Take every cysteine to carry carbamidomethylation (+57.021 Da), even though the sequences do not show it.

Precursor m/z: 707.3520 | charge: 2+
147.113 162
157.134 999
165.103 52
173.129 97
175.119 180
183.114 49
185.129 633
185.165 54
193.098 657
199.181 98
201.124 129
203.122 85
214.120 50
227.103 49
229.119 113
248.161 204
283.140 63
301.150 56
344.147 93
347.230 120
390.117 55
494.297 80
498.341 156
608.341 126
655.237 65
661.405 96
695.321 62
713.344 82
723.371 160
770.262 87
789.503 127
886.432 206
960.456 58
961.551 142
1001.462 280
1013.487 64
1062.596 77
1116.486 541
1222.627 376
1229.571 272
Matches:
1) ALLDDYDNFVTK	0.99
Modifications: none | Theoretical neutral mass: 1412.6824 Da | Precursor neutral mass: 1412.689 Da | Order not shown by the fragments: A1-L2
Fragment annotation: 147.113 [y(1)], 157.134 [a(2)], 173.129 [int VT-28], 183.114 [int VT-18], 185.129 [b(2)], 201.124 [int VT], 229.119 [int LD], 248.161 [y(2)], 344.147 [int LDD], 347.230 [y(3)], 494.297 [y(4)], 608.341 [y(5)], 723.371 [y(6)], 886.432 [y(7)], 1001.462 [y(8)], 1116.486 [y(9)], 1229.571 [y(10)]

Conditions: Source organism: Bombyx mori. Recorded for this sample: material: whole animal; time: pupa, day 3 post-pupation; stage: pupa. Enzyme used for proteolysis: trypsin. Instrument: Orbitrap Exploris 480, HCD.